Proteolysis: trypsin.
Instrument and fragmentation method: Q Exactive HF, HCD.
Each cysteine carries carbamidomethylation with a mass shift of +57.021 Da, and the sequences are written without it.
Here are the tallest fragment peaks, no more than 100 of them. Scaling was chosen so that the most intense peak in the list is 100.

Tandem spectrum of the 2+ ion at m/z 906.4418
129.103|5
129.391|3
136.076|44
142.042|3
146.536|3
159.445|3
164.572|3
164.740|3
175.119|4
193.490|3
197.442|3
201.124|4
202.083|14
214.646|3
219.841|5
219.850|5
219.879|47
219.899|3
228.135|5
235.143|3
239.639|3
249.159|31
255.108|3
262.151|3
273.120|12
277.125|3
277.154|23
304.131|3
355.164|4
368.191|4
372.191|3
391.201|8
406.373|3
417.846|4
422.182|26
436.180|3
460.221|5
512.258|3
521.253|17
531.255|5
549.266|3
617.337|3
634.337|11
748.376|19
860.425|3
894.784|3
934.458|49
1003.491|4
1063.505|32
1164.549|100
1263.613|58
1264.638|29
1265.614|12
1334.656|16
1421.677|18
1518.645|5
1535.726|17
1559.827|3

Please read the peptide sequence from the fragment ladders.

The precursor has m/z 906.4418 and charge 2+, which gives a neutral mass of 1810.869 Da.

The y ladder begins at 19.018 (water plus a proton) and is read from the C-terminus:
y1 175.119: +156.101 = R
y2 262.151: +87.032 = S
y3 422.182: +160.031 = C(+57.02)
y4 521.253: +99.071 = V
y5 634.337: +113.084 = L/I
y6 748.376: +114.039 = N
y7 934.458: +186.082 = W
y8 1063.505: +129.047 = E
y9 1164.549: +101.044 = T
y10 1263.613: +99.064 = V
y11 1334.656: +71.043 = A
y12 1421.677: +87.021 = S
y13 1535.726: +114.049 = N
Interval from the last y ion to the full peptide (MH+): 276.15 = a gap that could be L/I + Y

b ladder from the N-terminus, baseline proton = 1.007:
b2 277.154: +276.147 = a gap that could be L/I + Y
b3 391.201: +114.047 = N
b5 549.266: +158.065 = a gap that could be A + S, or G + T

Putting the steps together: {276.147}NSAVTEWNLVCSR. This is not a full sequence. L stands for leucine or isoleucine, which have the same mass.

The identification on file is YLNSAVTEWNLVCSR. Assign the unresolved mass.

276.147 Da is YL, whose residues add up to 276.147.
Whole peptide: calculated 1810.867 Da, measured 1810.869.

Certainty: 99%
Assigned peaks: {"1164.549": "y9", "1263.613": "y10", "934.458": "y7", "136.076": "Y immonium", "1063.505": "y8", "249.159": "a2", "422.182": "y3", "277.154": "b2", "748.376": "y6", "1421.677": "y12", "1535.726": "y13", "521.253": "y4", "1334.656": "y11", "202.083": "internal-NS", "273.120": "internal-NSA", "634.337": "y5", "391.201": "b3", "228.135": "internal-LN", "531.255": "b5-H2O", "460.221": "b4-H2O", "175.119": "y1", "201.124": "internal-VT", "255.108": "internal-NSA-H2O", "549.266": "b5", "262.151": "y2", "372.191": "internal-NSAV", "860.425": "b8-H2O"}